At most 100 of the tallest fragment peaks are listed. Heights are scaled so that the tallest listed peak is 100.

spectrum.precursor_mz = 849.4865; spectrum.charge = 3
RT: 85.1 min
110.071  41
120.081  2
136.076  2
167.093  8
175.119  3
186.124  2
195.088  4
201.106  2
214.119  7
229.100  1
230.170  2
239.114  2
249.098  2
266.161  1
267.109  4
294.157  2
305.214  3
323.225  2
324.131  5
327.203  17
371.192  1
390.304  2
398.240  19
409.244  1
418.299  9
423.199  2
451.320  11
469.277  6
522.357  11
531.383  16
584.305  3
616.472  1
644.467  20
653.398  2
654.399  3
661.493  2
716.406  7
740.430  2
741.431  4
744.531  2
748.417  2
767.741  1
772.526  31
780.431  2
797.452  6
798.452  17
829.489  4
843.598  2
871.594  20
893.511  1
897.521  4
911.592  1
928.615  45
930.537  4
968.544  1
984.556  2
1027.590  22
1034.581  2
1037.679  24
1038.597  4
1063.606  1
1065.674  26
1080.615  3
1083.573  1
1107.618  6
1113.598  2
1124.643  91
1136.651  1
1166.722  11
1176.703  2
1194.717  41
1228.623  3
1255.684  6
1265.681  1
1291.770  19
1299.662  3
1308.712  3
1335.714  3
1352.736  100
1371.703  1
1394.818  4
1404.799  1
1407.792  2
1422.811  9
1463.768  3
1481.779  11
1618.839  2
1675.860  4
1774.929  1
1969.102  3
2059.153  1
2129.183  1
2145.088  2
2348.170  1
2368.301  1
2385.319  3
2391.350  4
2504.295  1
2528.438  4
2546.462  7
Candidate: [+304.2071]-LLIQVGHEPMPPTLGTNVLGR (99%)
Calculated mass: 2545.4375 Da | Error: +0.1 ppm | Matched intensity: 83% | Bond coverage: 15 of 20 | Species: Rattus norvegicus | Precursor neutral mass: 2545.438 Da | Order taken from the database: G15-G20
Assignments:
| m/z | ion |
|---|---|
| 175.119 | y1 |
| 716.406 | y7 |
| 829.489 | y8 |
| 930.537 | y9 |
| 1027.590 | y10 |
| 1124.643 | y11 |
| 1255.684 | y12 |
| 1352.736 | y13 |
| 1481.779 | y14 |
| 1618.839 | y15 |
| 1675.860 | y16 |
| 1774.929 | y17 |
| 418.299 | b1 |
| 531.383 | b2 |
| 644.467 | b3 |
| 772.526 | b4 |
| 871.594 | b5 |
| 928.615 | b6 |
| 1065.674 | b7 |
| 1194.717 | b8 |
| 1291.770 | b9 |
| 1422.811 | b10 |
| 1107.618 | y11-NH3 |
| 1335.714 | y13-NH3 |
| 1463.768 | y14-H2O |
| 911.592 | b6-NH3 |
| 1176.703 | b8-H2O |
| 1404.799 | b10-H2O |
| 390.304 | a1 |
| 616.472 | a3 |
| 744.531 | a4 |
| 843.598 | a5 |
| 1037.679 | a7 |
| 1166.722 | a8 |
| 1394.818 | a10 |
| 2546.462 | parent |
| 167.093 | internal-GH-CO |
| 186.124 | internal-NV-CO |
| 195.088 | internal-GH |
| 201.106 | internal-PM-CO |
| 214.119 | internal-NV |
| 229.100 | internal-PM |
| 239.114 | internal-HE-CO |
| 249.098 | internal-HE-H2O |
| 267.109 | internal-HE |
| 294.157 | internal-VGH |
| 324.131 | internal-GHE |
| 327.203 | internal-NVL |
| 398.240 | internal-IQVG |
| 409.244 | internal-PPTL |
| 423.199 | internal-VGHE |
| 584.305 | internal-PTLGTN |
| 110.071 | immonium H |
| 305.214 | cleaved tag |

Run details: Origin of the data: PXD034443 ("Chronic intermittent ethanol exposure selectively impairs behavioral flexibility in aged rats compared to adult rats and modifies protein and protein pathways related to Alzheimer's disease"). Taxon: Rattus norvegicus. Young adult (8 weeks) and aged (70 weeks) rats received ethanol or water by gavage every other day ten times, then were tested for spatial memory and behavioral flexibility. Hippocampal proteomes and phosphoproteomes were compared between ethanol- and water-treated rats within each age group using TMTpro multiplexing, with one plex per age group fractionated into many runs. Recorded for this sample: material: hippocampus; time: young adult (8 weeks old at start); tmt mix: ethanol gavage and water gavage rats; fraction: 16. Cleavage enzyme: trypsin. Data were collected on Q Exactive HF.